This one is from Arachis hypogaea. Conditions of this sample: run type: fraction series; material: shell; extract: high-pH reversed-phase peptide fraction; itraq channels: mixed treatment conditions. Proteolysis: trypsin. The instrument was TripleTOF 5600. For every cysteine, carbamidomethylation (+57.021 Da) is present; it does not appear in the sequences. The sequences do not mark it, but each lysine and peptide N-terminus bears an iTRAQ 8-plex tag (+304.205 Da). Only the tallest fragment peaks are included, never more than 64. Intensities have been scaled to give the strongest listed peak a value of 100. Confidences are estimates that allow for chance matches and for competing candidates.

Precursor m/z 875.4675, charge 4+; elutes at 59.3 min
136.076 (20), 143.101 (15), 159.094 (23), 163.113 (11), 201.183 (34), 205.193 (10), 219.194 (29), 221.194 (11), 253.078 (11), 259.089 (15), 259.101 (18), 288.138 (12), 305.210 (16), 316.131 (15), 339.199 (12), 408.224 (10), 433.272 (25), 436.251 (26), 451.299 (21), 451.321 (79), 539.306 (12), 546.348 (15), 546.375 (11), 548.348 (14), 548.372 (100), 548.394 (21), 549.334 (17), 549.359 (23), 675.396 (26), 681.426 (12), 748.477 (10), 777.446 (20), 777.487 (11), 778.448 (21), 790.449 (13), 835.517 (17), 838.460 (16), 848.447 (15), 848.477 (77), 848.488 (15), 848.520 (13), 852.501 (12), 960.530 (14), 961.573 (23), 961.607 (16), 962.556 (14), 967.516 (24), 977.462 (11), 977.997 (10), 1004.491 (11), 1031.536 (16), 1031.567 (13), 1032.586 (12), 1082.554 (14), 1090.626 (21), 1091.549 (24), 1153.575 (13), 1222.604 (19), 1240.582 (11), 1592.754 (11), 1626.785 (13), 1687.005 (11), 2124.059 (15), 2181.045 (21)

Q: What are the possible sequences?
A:
1. QIEYEDASVDATWPLGSAIEAISSLPK (prob. 99%)

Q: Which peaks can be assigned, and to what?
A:
136.076,imm(Y)
159.094,imm(W)
433.272,b1+
451.321,y1+
546.348,b2+
548.372,y2+
675.396,b3+
748.477,y4+
835.517,y5+
838.460,b4+
967.516,b5+
1153.575,b7+
1222.604,b8-H2O+
1240.582,b8+
1626.785,b12+
1687.005,y14+

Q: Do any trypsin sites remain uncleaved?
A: Count: 0.